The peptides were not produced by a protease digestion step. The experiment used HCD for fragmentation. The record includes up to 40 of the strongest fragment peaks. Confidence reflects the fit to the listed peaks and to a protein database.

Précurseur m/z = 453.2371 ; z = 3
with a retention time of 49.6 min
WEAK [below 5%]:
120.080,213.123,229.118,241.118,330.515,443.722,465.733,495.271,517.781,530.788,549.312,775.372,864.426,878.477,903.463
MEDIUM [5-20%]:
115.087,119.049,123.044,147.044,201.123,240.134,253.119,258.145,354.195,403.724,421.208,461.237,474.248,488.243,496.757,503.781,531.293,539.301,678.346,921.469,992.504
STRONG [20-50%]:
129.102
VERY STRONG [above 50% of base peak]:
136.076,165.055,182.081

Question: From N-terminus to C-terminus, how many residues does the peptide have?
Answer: A total of 11 residues.

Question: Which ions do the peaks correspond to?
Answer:
* 182.08 = y1 +Y
* 253.12 = y2 +A
* 258.15 = b2 +KE
* 678.35 = b5 +KYE
* 403.72 = b6^2 +K
* 921.47 = b7 +D
* 461.24 = b7^2
* 517.78 = b8^2 +I
* 240.13 = b2-H2O
* 241.12 = b2-NH3
* 531.29 = b4-H2O
* 903.46 = b7-H2O
* 201.12 = internal DI-CO
* 229.12 = internal DI
* 421.21 = internal EKY
* 136.08 = immonium Y

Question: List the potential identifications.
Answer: KEKYEKDIAAY (prob. 0.99)